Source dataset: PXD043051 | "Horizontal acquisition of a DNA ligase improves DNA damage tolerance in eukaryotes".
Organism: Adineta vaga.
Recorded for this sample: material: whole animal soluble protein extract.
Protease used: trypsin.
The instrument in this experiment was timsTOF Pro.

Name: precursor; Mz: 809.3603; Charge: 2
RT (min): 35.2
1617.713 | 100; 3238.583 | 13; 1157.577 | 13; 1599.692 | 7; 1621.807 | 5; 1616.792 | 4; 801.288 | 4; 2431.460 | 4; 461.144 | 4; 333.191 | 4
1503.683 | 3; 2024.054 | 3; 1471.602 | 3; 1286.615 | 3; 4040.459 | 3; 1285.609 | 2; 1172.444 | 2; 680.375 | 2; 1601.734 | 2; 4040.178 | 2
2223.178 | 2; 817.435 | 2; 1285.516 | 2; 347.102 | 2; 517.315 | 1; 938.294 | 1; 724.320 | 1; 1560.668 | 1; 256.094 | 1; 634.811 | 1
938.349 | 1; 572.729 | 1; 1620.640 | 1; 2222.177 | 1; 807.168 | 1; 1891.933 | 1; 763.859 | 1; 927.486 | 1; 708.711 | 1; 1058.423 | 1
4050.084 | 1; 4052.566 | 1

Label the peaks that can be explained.
333.19  y2
347.10  internal-GC[Carbamidomethyl]E
461.14  b5
517.32  y4
634.81  y10-H2O++
680.38  y5
801.29  b8
817.44  y6
938.35  b9
1157.58  y9
1172.44  b11
1285.52  b12
1286.62  y10
1471.60  b13
1503.68  y12
1560.67  y13
1617.71  precursor

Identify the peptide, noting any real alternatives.
GGGC[Carbamidomethyl]EPDQHYALWK
Confidence in the match: 0.99
Could also be: nothing close

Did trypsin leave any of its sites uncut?
It has none.